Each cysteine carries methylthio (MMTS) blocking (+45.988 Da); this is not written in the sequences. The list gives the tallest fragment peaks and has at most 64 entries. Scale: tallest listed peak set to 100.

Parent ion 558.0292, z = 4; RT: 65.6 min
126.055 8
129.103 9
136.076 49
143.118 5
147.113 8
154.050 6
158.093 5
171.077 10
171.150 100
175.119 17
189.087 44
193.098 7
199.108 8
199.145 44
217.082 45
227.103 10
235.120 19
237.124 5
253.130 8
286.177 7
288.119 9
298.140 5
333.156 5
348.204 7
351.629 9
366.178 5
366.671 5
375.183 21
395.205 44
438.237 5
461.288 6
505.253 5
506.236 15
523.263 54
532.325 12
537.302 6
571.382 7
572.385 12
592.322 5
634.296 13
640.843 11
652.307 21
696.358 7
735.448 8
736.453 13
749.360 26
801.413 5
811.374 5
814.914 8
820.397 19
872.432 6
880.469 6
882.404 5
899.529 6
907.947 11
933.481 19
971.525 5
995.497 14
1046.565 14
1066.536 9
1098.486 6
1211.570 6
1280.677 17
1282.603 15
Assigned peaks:
171.15	a2
523.26	y4
136.08	imm Y
217.08	int. SE
199.15	b2
395.21	y3
189.09	int. SE-CO
749.36	y6
652.31	y5
375.18	y6(2+)
235.12	int. PH
820.40	y7
933.48	y8
175.12	y1
1280.68	y11
506.24	y4-NH3
1046.57	y9
634.30	y5-H2O
532.33	int. PHLIA
640.84	y11(2+)
907.95	y16(2+)
227.10	int. PE
288.12	int. SEA
199.11	int. PE-CO
814.91	y14(2+)
286.18	b3
696.36	b13-H2O(2+)
348.20	int. PHL
461.29	int. PHLI
872.43	y15(2+)
366.67	y6-NH3(2+)
366.18	y6-H2O(2+)
298.14	int. APE
505.25	y4-H2O
592.32	y10(2+)
158.09	y1-NH3
Top candidate: VVSEADGYQPHLIAPEQGYR, 99%
Monoisotopic mass: 2228.0862 Da; Share of listed intensity explained: 77%; Backbone bonds with an ion: 15 of 19; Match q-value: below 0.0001; Source protein: Phragmoplastin DRP1C (DRP1C, Q8LF21); Species: Arabidopsis thaliana; Observed mass: 2228.088 Da; Order taken from the database: G7-Q9, G18-Y19

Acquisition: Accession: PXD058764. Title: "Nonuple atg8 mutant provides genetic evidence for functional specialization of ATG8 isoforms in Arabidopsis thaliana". This one is from Arabidopsis thaliana. The proteins had been digested by trypsin. For these measurements the instrument was Orbitrap Exploris 480 and fragmentation was done by HCD.